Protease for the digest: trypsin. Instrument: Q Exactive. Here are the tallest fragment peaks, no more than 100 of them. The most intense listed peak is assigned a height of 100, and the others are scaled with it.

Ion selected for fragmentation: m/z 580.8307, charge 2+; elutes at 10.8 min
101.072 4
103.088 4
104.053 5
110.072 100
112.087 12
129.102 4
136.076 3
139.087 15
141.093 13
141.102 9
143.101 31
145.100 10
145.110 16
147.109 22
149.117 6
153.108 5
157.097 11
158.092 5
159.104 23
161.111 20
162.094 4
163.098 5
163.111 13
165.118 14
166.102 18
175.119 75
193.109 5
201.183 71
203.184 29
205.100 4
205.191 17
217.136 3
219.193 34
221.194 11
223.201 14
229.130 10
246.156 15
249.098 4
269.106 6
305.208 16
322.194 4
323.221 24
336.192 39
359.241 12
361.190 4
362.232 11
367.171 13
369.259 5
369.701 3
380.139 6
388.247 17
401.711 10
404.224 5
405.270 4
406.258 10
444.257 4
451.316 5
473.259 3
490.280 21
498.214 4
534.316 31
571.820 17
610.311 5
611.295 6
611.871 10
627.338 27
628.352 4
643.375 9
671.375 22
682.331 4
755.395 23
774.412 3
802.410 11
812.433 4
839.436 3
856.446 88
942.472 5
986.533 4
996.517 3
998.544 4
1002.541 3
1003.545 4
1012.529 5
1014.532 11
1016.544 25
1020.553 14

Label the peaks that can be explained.
175.119 (y1 +R), 246.156 (y2 +A), 359.241 (y3 +I), 490.280 (y4 +M), 627.338 (y5 +H), 755.395 (y6 +Q), 406.258 (b1 +[iTRAQ8plex]-T), 534.316 (b2 +Q), 671.375 (b3 +H), 802.410 (b4 +M), 401.711 (b4 2+), 986.533 (b6 +IA), 158.092 (y1-NH3), 229.130 (y2-NH3), 473.259 (y4-NH3), 610.311 (y5-NH3), 643.375 (a3), 571.820 (precursor-H2O 2+), 101.072 (imm Q), 104.053 (imm M), 110.072 (imm H), 112.087 (imm R-NH3)

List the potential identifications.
{"[iTRAQ8plex]-TQHMIAR": "strong, 90%"}

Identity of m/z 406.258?
For m/z 406.258, the assignment is b1: the first residue (T), charge 1+.

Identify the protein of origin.
Pyruvate kinase (PK-like, A0A126FC30), residues 378 to 384.

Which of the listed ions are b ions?
b1, b2, b3, b4 and b6.

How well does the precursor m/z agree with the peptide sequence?
Referenced to the computed m/z of 580.8292, the error is +2.6 ppm.